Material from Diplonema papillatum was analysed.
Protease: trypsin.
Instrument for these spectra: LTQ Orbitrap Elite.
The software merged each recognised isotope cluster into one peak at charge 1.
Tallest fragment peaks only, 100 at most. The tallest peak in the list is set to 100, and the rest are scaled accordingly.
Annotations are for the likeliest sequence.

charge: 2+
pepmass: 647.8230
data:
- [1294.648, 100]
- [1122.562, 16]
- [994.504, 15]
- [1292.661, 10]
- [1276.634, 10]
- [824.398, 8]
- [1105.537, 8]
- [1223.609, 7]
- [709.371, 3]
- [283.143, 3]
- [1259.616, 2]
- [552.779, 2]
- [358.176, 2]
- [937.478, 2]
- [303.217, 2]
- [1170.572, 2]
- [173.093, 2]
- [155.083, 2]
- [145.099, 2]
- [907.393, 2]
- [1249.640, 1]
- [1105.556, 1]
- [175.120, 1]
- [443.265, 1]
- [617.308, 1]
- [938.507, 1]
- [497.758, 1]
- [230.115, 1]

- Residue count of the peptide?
  Number of residues: 11.

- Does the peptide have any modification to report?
  No modifications to list.

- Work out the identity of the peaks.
  a2+ 145.099
b2-H2O+ 155.083
b2+ 173.093
y1+ 175.120
b3-H2O+ 283.143
y2+ 303.217
b4+ 358.176
y8++ 497.758
y9-H2O++ 552.779
y5+ 709.371
y6+ 824.398
y7+ 937.478
y8+ 994.504
y9-NH3+ 1105.537
y9+ 1122.562
y10+ 1223.609
precursor+ 1294.648

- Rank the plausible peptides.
  ATQGLDNYEKR, 0.99

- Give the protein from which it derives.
  Fructose-bisphosphate aldolase (ald, E0D6T1), residues 134 to 144.

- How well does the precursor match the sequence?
  Theoretical m/z 647.8229; mass error +0.1 ppm.

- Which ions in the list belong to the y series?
  y1, y2, y5, y6, y7, y8, y9 and y10.

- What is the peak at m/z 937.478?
  The m/z 937.478 peak is y7+, meaning the last 7 residues (LDNYEKR), charge 1+.